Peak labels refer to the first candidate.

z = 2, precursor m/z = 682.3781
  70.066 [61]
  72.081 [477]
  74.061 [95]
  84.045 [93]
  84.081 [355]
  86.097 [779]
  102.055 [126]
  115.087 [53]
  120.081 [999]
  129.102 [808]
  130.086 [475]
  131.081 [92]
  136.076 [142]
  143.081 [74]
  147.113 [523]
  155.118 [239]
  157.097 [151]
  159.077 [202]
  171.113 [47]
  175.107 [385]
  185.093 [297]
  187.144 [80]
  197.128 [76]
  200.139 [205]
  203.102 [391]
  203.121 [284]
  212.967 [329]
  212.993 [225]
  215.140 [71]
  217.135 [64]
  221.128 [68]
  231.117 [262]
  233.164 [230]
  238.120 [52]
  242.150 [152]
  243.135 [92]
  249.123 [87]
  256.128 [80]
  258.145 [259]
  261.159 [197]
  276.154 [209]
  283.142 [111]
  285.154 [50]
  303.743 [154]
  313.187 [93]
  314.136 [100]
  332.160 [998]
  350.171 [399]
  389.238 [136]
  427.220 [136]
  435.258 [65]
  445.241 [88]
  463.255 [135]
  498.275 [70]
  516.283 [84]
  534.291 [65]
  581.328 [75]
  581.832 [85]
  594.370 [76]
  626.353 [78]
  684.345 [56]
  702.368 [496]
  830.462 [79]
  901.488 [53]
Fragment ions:
m/z 147.11: y1 +K
m/z 276.15: y2 +E
m/z 389.24: y3 +I
m/z 702.37: y6 +PSE
m/z 830.46: y7 +K
m/z 901.49: y8 +A
m/z 581.33: y10²⁺ +FL
m/z 203.10: b2 +TT
m/z 350.17: b3 +F
m/z 463.26: b4 +L
m/z 534.29: b5 +A
m/z 129.10: y1-H2O
m/z 130.09: y1-NH3
m/z 258.15: y2-H2O
m/z 185.09: b2-H2O
m/z 332.16: b3-H2O
m/z 445.24: b4-H2O
m/z 516.28: b5-H2O
m/z 74.06: a1
m/z 175.11: a2
m/z 435.26: a4
m/z 200.14: internal-AK
m/z 215.14: internal-EI-CO
m/z 221.13: internal-TF-CO
m/z 233.16: internal-FL-CO
m/z 243.14: internal-EI
m/z 249.12: internal-TF
m/z 261.16: internal-FL
m/z 313.19: internal-KPS
m/z 314.14: internal-PSE
m/z 427.22: internal-PSEI
m/z 70.07: immonium P
m/z 84.05: immonium E-H2O
m/z 84.08: immonium K-NH3
m/z 86.10: immonium L/I
m/z 102.06: immonium E
m/z 120.08: immonium F
m/z 581.83: y10²⁺ isotope
First choice: TTFLAKPSEIEK
Match probability: 99%
Other contenders: none close
PTMs: none | Chemical formula: C62H102N14O20 | Calculated mass: 1362.7395 Da | Precursor mass error: +1.6 ppm | Cleavages seen: 8 of 11 | Taxon: Fructobacillus tropaeoli | Order not fixed by the main ion series: P7-E9

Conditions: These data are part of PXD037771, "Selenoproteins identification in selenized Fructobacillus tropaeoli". organism=Fructobacillus tropaeoli. Recorded for this sample: strain: CRL 2034; material: cell-free extract; medium: MRSf; time: 24 h growth; extract: size-exclusion chromatography selenium peak fraction, trypsin digest. Digestion: trypsin. Acquired on Q Exactive HF with HCD.